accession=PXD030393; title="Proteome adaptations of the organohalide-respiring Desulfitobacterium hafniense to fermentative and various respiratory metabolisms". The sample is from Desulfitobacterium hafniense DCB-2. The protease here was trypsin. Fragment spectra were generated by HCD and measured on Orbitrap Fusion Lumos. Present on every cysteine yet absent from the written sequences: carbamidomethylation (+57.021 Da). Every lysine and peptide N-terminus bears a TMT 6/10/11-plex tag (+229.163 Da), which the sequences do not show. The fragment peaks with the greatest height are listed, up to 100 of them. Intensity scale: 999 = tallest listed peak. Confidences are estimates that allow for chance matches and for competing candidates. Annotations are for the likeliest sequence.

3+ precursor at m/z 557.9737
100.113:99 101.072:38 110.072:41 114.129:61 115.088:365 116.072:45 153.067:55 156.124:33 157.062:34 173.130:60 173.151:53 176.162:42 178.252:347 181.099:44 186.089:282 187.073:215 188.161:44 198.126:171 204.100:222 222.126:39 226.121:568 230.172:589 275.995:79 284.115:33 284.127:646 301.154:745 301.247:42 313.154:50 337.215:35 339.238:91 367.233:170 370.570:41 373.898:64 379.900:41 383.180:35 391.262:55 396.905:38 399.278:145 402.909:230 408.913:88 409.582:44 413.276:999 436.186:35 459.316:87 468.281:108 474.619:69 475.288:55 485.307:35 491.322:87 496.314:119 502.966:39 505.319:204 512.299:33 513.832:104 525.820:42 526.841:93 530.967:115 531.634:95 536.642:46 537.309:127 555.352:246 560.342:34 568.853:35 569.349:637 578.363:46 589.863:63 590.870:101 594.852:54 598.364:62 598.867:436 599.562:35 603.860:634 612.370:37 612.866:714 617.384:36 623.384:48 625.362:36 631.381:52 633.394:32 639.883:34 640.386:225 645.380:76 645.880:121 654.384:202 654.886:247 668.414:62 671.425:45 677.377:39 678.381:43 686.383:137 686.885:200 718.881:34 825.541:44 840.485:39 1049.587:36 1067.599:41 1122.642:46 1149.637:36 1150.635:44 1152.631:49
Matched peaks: 101.072 [immonium Q], 110.072 [immonium H], 186.089 [y(2)-H2O], 187.073 [y(2)-NH3], 198.126 [int(PQ-CO)], 204.100 [y(2)], 226.121 [int(PQ)], 230.172 [tag ion], 284.127 [y(3)-NH3], 301.154 [y(3)], 313.154 [int(PSQ)], 339.238 [a(1)], 367.233 [b(1)], 413.276 [b(3) 2+], 459.316 [int(TK)], 468.281 [b(2)], 496.314 [b(5)-H2O 2+], 505.319 [b(5) 2+], 536.642 [p-CH4SO 3+], 560.342 [b(6)-H2O 2+], 569.349 [b(6) 2+], 603.860 [b(7)-H2O 2+], 612.866 [b(7) 2+], 677.377 [b(8)-H2O 2+], 686.383 [b(8) 2+], 686.885 [b(8) 2+ iso1], 825.541 [b(3)]
Candidate: HTKPSQSM(ox)PQG, confident
Modified residues: oxidation on M8
Elemental formula: C65[13C]8H120N18[15N]2O22S
Matched intensity: 57%
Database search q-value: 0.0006
Taxon: Desulfitobacterium hafniense
Observed mass: 1670.899 Da
Peptide ends: one end was not made by the enzyme
Order not fixed by the main ion series: P4-S5, Q10-G11